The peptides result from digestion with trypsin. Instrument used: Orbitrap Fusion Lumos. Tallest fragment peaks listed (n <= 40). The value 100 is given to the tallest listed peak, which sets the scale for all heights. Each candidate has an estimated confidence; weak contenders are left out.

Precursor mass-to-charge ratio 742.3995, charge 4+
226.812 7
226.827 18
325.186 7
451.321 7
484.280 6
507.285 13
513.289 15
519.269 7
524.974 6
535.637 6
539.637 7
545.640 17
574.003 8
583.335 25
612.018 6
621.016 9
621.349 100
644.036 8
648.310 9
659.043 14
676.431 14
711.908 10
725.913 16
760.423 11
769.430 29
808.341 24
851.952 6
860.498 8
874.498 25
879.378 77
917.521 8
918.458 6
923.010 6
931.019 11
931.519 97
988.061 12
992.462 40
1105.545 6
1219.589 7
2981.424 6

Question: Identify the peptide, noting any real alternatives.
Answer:
- (tmtpro)-RK(tmtpro)EQGNESPLNIIAC(cam)ENMVR: 0.99

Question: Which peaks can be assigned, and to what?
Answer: 519.269 y4, 648.310 y5, 808.341 y6, 879.378 y7, 992.462 y8, 1105.545 y9, 1219.589 y10, 725.913 b7++, 484.280 b7+++, 769.430 b8++, 513.289 b8+++, 545.640 b9+++, 874.498 b10++, 583.335 b10+++, 931.519 b11++, 621.349 b11+++, 988.061 b12++, 659.043 b12+++, 760.423 b8-H2O++, 923.010 b11-NH3++, 325.186 PLN internal

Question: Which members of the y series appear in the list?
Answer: y4, y5, y6, y7, y8, y9 and y10.

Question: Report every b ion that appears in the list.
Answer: b7, b8, b9, b10, b11 and b12.